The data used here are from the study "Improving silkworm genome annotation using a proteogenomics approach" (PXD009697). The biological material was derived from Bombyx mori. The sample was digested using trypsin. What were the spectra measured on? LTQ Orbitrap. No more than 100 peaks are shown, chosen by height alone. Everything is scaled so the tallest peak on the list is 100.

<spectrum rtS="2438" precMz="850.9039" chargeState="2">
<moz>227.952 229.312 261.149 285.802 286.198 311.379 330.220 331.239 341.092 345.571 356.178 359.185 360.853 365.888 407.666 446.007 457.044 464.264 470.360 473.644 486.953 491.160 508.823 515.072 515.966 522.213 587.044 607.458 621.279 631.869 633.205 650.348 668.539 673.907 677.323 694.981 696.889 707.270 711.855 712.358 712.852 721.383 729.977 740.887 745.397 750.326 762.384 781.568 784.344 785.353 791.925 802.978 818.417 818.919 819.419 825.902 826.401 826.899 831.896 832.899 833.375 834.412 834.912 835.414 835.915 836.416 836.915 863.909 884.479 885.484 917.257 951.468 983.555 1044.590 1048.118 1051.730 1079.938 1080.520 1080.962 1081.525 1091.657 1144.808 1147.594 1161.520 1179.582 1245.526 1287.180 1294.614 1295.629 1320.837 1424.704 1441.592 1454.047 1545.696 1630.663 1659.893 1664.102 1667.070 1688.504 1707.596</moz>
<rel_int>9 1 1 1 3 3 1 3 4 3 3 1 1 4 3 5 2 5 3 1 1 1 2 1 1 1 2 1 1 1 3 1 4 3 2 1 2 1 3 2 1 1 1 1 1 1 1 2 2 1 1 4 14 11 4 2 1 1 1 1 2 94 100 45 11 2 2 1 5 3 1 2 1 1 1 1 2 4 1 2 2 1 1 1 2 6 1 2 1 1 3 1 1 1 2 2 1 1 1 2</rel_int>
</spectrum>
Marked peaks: y(5) = 650.348; y(6) +A = 721.383; y(8) +TQ[+0.9840] = 951.468; y(9) +E = 1080.520; y(10) +V = 1179.582; y(11) +D = 1294.614; y(12)²⁺ +K = 711.855; b(4) = 522.213; b(5) +V = 621.279; b(6) +E = 750.326; b(12) = 1441.592; b(7)-H2O = 833.375; y(12)²⁺ isotope = 712.358; y(9) isotope = 1081.525
Peptide: YDKDVETQ[+0.9840]AFENLK (low) or YDKDVETQAFEN[+0.9840]LK (very low)
Measured neutral mass: 1699.793 Da